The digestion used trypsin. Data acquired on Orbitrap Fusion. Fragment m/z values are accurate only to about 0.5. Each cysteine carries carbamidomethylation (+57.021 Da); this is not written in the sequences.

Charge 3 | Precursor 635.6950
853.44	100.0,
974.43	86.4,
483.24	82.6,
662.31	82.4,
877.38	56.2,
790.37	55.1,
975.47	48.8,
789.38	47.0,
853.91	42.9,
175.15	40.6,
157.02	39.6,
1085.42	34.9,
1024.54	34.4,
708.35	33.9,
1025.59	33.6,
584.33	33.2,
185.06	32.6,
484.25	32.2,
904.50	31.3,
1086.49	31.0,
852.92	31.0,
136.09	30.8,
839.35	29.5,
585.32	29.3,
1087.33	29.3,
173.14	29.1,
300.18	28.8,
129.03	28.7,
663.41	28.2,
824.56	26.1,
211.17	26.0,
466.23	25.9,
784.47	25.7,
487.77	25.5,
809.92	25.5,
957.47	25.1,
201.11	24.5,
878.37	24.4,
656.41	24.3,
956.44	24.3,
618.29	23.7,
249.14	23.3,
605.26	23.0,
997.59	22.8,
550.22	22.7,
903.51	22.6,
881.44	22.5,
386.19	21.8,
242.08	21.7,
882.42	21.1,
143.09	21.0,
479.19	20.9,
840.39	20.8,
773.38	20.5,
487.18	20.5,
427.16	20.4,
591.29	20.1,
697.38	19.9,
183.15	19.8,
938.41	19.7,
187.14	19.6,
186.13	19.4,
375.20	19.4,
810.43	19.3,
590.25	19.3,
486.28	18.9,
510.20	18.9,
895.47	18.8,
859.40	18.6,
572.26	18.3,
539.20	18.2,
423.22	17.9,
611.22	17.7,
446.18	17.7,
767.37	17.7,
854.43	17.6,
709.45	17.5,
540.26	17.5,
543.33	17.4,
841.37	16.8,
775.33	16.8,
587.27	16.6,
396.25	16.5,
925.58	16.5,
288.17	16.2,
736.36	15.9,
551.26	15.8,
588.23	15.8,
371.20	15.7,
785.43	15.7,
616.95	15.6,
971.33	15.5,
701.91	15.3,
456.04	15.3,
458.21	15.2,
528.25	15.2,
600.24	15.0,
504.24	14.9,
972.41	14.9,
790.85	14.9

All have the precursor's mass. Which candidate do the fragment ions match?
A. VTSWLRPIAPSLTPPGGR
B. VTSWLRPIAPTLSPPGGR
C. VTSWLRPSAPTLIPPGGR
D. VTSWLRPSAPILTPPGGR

Final answer: A, VTSWLRPIAPSLTPPGGR. b and y ions matched: 17 for A, 14 for B, 13 for C and 15 for D.

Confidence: confident, 99%
Labelled peaks: 157.02 is y1-H2O, 173.14 is a2, 175.15 is y1, 183.15 is b2-H2O, 201.11 is b2, 288.17 is b3, 386.19 is y4, 483.24 is y5, 484.25 is y5 M+1, 584.33 is y6, 587.27 is b5, 697.38 is y7, 784.47 is y8, 785.43 is y8 M+1, 853.44 is y16^2, 881.44 is y9, 903.51 is y17^2, 1024.54 is b9